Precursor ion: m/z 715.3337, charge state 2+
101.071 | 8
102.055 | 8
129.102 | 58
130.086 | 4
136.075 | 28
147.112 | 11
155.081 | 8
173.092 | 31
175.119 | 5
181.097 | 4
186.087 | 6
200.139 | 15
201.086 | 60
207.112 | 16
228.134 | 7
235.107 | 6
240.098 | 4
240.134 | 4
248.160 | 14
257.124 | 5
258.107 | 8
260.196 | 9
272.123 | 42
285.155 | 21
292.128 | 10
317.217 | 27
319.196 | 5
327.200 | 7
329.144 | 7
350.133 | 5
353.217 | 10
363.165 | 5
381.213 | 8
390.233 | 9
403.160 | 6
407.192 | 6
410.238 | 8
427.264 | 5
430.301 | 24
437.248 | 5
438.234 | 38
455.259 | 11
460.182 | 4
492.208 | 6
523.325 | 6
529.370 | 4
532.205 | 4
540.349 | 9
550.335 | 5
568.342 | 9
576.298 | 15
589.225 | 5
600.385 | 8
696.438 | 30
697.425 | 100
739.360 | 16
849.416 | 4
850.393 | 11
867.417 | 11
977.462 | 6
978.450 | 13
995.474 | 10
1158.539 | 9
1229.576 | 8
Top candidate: AEAYQQYGEAAKT (very strong)
Theoretical neutral mass: 1428.6521 Da; Explained intensity: 39%; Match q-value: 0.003; Cleavage: one end was not made by the enzyme; Order taken from the database: A1-E2, G8-E9, K12-T13
Matched peaks:
101.071 | 8 = immonium Q
102.055 | 8 = y1-H2O
129.102 | 58 = n/a
130.086 | 4 = n/a
136.075 | 28 = immonium Y
147.112 | 11 = n/a
155.081 | 8 = n/a
173.092 | 31 = a2
175.119 | 5 = n/a
181.097 | 4 = n/a
186.087 | 6 = n/a
200.139 | 15 = n/a
201.086 | 60 = b2
207.112 | 16 = n/a
228.134 | 7 = n/a
235.107 | 6 = n/a
240.098 | 4 = internal GEA-H2O
240.134 | 4 = n/a
248.160 | 14 = y2
257.124 | 5 = n/a
258.107 | 8 = internal GEA
260.196 | 9 = n/a
272.123 | 42 = b3
285.155 | 21 = n/a
292.128 | 10 = n/a
317.217 | 27 = n/a
319.196 | 5 = y3
327.200 | 7 = n/a
329.144 | 7 = internal GEAA
350.133 | 5 = internal YGE
353.217 | 10 = n/a
363.165 | 5 = internal AYQ
381.213 | 8 = n/a
390.233 | 9 = y4
403.160 | 6 = n/a
407.192 | 6 = n/a
410.238 | 8 = n/a
427.264 | 5 = n/a
430.301 | 24 = n/a
437.248 | 5 = n/a
438.234 | 38 = n/a
455.259 | 11 = n/a
460.182 | 4 = n/a
492.208 | 6 = internal EAYQ
523.325 | 6 = n/a
529.370 | 4 = n/a
532.205 | 4 = n/a
540.349 | 9 = n/a
550.335 | 5 = n/a
568.342 | 9 = n/a
576.298 | 15 = y6
589.225 | 5 = n/a
600.385 | 8 = n/a
696.438 | 30 = n/a
697.425 | 100 = n/a
739.360 | 16 = y7
849.416 | 4 = n/a
850.393 | 11 = y8-NH3
867.417 | 11 = y8
977.462 | 6 = y9-H2O
978.450 | 13 = y9-NH3
995.474 | 10 = y9
1158.539 | 9 = y10
1229.576 | 8 = y11

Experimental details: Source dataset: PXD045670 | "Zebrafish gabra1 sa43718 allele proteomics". The material is from Danio rerio. Sample conditions: material: whole brain homogenate. Protease used: trypsin. Note that the instrument was Q Exactive.